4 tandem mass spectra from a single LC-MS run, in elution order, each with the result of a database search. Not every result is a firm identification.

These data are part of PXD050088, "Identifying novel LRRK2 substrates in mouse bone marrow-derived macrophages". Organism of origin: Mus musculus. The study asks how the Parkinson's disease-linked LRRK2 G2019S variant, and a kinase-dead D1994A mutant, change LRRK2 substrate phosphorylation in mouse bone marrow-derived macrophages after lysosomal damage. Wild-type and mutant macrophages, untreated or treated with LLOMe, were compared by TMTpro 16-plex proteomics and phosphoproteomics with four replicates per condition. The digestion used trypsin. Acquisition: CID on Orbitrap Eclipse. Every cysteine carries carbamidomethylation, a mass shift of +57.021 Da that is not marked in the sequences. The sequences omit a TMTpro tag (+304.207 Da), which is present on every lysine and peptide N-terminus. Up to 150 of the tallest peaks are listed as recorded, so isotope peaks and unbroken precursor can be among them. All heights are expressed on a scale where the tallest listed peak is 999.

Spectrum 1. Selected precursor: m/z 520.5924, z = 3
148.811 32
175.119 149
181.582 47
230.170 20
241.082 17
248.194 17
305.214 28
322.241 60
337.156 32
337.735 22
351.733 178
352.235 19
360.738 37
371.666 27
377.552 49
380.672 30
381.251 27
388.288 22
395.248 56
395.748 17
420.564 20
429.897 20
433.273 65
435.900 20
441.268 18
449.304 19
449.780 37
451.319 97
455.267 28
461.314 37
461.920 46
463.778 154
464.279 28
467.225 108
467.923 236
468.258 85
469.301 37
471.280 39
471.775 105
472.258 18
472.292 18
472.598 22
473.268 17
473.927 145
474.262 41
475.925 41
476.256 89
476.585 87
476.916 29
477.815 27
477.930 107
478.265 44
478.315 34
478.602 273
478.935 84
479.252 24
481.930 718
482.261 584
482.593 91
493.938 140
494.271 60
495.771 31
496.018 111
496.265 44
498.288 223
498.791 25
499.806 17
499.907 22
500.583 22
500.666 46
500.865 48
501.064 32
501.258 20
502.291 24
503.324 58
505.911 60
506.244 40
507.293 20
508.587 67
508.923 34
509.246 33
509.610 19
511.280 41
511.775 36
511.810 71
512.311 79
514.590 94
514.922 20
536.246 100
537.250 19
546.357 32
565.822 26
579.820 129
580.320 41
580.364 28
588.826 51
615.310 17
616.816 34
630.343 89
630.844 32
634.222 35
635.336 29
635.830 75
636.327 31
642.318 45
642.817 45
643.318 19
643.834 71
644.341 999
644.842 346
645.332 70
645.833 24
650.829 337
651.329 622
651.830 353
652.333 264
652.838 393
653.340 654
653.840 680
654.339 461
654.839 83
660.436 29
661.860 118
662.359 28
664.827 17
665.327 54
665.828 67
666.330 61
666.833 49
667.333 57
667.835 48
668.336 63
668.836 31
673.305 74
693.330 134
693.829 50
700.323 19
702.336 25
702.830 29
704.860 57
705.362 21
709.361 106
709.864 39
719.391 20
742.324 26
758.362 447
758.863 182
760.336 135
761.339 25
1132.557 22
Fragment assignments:
175.119,y1 +R
467.225,y3 +YE
634.222,y4 +S(+79.97)
433.273,b1 +Q
546.357,b2 +L
351.733,b3^2+ +R
395.248,b4^2+ +S
463.778,b5^2+ +H
693.330,b8^2+ +S(+79.97)YE
536.246,y4-98
673.305,y5-98
337.156,y5-98^2+
760.336,y6-98
380.672,y6-98^2+
455.267,b5-17^2+
498.288,b6-98^2+
579.820,b7-98^2+
644.341,b8-98^2+
514.590,parent-18^3+
305.214,cleaved tag
352.235,b3^2+ iso1
395.748,b4^2+ iso1
464.279,b5^2+ iso1
498.791,b6-98^2+ iso1
514.922,parent-18^3+ iso1
537.250,y4-98 iso1
580.320,b7-98^2+ iso1
644.842,b8-98^2+ iso1
693.829,b8^2+ iso1
761.339,y6-98 iso1
Call: QLRSHS(+79.97)YER
Confidence: near certain
Not ruled out: -
Modifications: phosphorylation on S6 | Bonds covered: 7 of 8 | Species: Mus musculus | Observed mass: 1558.755 Da | Stretches of unproven order: Y7-E8

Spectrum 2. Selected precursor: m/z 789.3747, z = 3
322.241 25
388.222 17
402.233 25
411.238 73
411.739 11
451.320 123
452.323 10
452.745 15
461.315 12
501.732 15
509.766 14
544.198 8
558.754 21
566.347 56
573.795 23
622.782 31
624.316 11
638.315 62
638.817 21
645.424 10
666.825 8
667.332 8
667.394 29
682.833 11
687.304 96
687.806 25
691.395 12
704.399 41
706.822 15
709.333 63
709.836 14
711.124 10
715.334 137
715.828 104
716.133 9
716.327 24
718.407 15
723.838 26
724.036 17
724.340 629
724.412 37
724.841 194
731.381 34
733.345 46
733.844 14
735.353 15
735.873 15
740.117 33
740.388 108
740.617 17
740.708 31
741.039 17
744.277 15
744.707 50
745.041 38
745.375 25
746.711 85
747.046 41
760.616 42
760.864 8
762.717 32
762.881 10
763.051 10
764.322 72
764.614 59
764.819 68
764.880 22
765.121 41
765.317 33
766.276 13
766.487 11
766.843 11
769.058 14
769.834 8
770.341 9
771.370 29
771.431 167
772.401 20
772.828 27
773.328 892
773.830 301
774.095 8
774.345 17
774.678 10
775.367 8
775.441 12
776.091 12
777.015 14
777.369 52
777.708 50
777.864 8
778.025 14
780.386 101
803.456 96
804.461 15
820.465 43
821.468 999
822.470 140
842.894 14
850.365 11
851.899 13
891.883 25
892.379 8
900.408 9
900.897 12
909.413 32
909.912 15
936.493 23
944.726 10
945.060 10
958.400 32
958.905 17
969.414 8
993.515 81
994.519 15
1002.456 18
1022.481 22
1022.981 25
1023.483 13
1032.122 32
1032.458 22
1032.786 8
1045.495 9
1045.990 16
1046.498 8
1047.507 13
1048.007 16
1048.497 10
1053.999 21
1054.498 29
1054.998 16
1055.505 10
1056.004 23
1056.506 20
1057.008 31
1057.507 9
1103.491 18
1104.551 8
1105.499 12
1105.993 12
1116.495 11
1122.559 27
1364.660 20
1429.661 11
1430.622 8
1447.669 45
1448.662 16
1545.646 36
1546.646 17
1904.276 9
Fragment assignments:
451.320,y1 +K
566.347,y2 +D
667.394,y3 +T
724.412,y4 +G
821.468,y5 +P
411.238,y5^2+
936.493,y6 +D
993.515,y7 +G
1122.559,y8 +E
1364.660,y10 +NQ
682.833,y10^2+
461.315,b1 +R
1002.456,b6
501.732,b6^2+
1116.495,b7 +N
558.754,b7^2+
622.782,b8^2+ +Q
687.304,b9^2+ +E
1430.622,b10 +G
1545.646,b11 +D
773.328,b11^2+
850.365,b13^2+ +PG
900.897,b14^2+ +T
958.400,b15^2+ +D
803.456,y5-18
402.233,y5-18^2+
1104.551,y8-18
704.399,b4-98
775.441,b5-98
388.222,b5-98^2+
452.745,b6-98^2+
509.766,b7-98^2+
573.795,b8-98^2+
638.315,b9-98^2+
666.825,b10-98^2+
1447.669,b11-98
724.340,b11-98^2+
764.322,b11-18^2+
851.899,b14-98^2+
891.883,b14-18^2+
909.413,b15-98^2+
411.739,y5^2+ iso1
452.323,y1 iso1
638.817,b9-98^2+ iso1
667.332,b10-98^2+ iso1
687.806,b9^2+ iso1
724.841,b11-98^2+ iso1
764.819,b11-18^2+ iso1
765.317,b11-18^2+ iso2
773.830,b11^2+ iso1
804.461,y5-18 iso1
822.470,y5 iso1
892.379,b14-18^2+ iso1
909.912,b15-98^2+ iso1
958.905,b15^2+ iso1
994.519,y7 iso1
1448.662,b11-98 iso1
1546.646,b11 iso1
Call: RSSS(+79.97)AENQEGDPGTDK
Confidence: long shot
Not ruled out: RS(+79.97)SSAENQEGDPGTDK (long shot); RSS(+79.97)SAENQEGDPGTDK (long shot)
Same sequence; the site is what is uncertain.
Species: Mus musculus | Observed mass: 2365.102 Da

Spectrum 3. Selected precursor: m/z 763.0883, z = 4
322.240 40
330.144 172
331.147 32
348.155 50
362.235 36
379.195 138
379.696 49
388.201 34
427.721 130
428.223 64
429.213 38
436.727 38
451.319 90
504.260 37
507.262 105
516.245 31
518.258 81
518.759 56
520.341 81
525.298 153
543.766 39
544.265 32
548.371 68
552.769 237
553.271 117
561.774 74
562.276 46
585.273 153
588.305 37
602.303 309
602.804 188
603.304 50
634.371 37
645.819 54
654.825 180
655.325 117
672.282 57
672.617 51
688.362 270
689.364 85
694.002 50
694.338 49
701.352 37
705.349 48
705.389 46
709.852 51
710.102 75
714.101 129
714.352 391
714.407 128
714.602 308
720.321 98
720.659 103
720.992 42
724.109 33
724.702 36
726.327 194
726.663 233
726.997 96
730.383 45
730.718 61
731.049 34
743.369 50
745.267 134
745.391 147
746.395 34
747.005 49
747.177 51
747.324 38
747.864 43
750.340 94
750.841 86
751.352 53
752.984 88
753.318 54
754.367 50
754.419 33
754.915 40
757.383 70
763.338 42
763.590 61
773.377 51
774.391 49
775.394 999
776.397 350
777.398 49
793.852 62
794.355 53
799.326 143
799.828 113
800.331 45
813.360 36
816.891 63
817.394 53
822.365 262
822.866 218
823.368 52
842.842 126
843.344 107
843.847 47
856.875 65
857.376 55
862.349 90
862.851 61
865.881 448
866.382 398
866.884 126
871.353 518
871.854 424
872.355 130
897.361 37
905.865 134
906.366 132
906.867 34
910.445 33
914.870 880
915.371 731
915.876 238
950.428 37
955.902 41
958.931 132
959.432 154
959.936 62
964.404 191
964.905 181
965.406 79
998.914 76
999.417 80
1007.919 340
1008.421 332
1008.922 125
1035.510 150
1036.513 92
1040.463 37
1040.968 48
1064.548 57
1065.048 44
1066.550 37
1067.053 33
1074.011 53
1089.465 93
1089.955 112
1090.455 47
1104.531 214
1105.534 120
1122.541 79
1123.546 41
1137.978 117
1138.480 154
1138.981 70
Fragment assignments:
799.326,y15^2+
842.842,y16^2+ +S
871.353,y17^2+ +G
914.870,y18^2+ +S
964.404,y19^2+ +V
1007.919,y20^2+ +S
672.282,y20^3+
1137.978,y22^2+ +PY
362.235,b1 +G
525.298,b2 +Y
688.362,b3 +Y
775.394,b4 +S
1035.510,b6 +PY
1122.541,b7 +S
750.340,y15-98^2+
793.852,y16-98^2+
822.365,y17-98^2+
862.349,y17-18^2+
865.881,y18-98^2+
905.865,y18-18^2+
958.931,y20-98^2+
998.914,y20-18^2+
1040.463,y21-98^2+
757.383,b4-18
1104.531,b7-18
330.144,internal YSP-18
348.155,internal YSP
331.147,internal YSP-18 iso1
672.617,y20^3+ iso1
689.364,b3 iso1
750.841,y15-98^2+ iso1
776.397,b4 iso1
777.398,b4 iso2
794.355,y16-98^2+ iso1
799.828,y15^2+ iso1
800.331,y15^2+ iso2
822.866,y17-98^2+ iso1
823.368,y17-98^2+ iso2
843.344,y16^2+ iso1
843.847,y16^2+ iso2
862.851,y17-18^2+ iso1
866.382,y18-98^2+ iso1
866.884,y18-98^2+ iso2
871.854,y17^2+ iso1
872.355,y17^2+ iso2
906.366,y18-18^2+ iso1
906.867,y18-18^2+ iso2
915.371,y18^2+ iso1
915.876,y18^2+ iso2
959.432,y20-98^2+ iso1
959.936,y20-98^2+ iso2
964.905,y19^2+ iso1
965.406,y19^2+ iso2
999.417,y20-18^2+ iso1
1008.421,y20^2+ iso1
1008.922,y20^2+ iso2
1036.513,b6 iso1
1040.968,y21-98^2+ iso1
1105.534,b7-18 iso1
1123.546,b7 iso1
1138.480,y22^2+ iso1
1138.981,y22^2+ iso2
Call: GYYSPYSVSGSGSTAGSRTGS(+79.97)RTGS(+79.97)R
Confidence: long shot
Not ruled out: GYYSPYSVSGSGSTAGS(+79.97)RTGSRTGS(+79.97)R (long shot); GYYSPYSVSGSGSTAGS(+79.97)RTGS(+79.97)RTGSR (long shot); GYYSPYSVSGSGS(+79.97)TAGSRTGSRTGS(+79.97)R (long shot)
Same sequence; the site is what is uncertain.
Observed mass: 3048.324 Da

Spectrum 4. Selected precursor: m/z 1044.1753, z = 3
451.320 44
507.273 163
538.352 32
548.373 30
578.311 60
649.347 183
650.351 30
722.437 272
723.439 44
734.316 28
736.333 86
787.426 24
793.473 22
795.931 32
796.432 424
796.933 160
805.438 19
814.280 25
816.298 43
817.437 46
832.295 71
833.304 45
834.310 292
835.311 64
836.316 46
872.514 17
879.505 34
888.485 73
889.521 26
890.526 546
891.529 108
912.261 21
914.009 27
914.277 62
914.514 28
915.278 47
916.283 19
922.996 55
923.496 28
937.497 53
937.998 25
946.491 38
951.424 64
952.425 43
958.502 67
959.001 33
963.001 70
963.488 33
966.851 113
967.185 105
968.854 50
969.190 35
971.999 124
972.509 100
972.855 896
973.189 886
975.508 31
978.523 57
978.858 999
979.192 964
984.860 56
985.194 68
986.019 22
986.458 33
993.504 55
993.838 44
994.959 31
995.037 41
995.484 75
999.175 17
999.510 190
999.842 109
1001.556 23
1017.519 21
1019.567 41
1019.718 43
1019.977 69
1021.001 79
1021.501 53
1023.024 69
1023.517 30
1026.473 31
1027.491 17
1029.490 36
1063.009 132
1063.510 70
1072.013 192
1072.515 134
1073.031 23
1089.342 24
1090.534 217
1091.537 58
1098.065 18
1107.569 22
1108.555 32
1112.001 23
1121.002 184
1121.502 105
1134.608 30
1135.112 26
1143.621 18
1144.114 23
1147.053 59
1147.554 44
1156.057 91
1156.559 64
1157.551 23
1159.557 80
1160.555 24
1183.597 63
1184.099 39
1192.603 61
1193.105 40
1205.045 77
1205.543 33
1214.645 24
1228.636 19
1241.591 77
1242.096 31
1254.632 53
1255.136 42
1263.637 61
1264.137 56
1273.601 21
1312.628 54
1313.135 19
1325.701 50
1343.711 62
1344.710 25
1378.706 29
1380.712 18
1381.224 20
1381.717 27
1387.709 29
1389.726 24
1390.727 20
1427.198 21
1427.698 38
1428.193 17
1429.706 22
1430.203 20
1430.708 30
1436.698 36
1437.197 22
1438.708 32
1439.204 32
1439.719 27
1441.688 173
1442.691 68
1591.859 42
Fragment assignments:
451.320,y1 +K
538.352,y2 +S
722.437,y4 +PS
793.473,y5 +A
890.526,y6 +P
1019.567,y7 +E
1441.688,y11
937.497,y12^2+ +K
1021.001,y13^2+ +S(+79.97)
1241.591,y18^2+
1312.628,y20^2+ +AA
507.273,b2 +SD
578.311,b3 +A
649.347,b4 +A
817.437,b6 +PA
975.508,b8 +AS
1090.534,b9 +D
1121.002,b16^2+
1205.045,b18^2+ +PA
872.514,y6-18
1001.556,y7-18
1343.711,y11-98
1073.031,y15-98^2+
1108.555,y16-98^2+
1192.603,y18-98^2+
1263.637,y20-98^2+
1159.557,b10-98
1591.859,b11-98
796.432,b11-98^2+
1072.013,b16-98^2+
1112.001,b16-18^2+
1156.057,b18-98^2+
650.351,b4 iso1
723.439,y4 iso1
796.933,b11-98^2+ iso1
891.529,y6 iso1
937.998,y12^2+ iso1
1021.501,y13^2+ iso1
1072.515,b16-98^2+ iso1
1091.537,b9 iso1
1121.502,b16^2+ iso1
1156.559,b18-98^2+ iso1
1160.555,b10-98 iso1
1193.105,y18-98^2+ iso1
1205.543,b18^2+ iso1
1242.096,y18^2+ iso1
1264.137,y20-98^2+ iso1
1313.135,y20^2+ iso1
1344.710,y11-98 iso1
1442.691,y11 iso1
Call: SDAAPAASDS(+79.97)KPSS(+79.97)AEPAPSSK
Confidence: toss-up
Not ruled out: SDAAPAASDS(+79.97)KPS(+79.97)SAEPAPSSK (toss-up)
Same sequence; the site is what is uncertain.
Species: Mus musculus | Observed mass: 3129.504 Da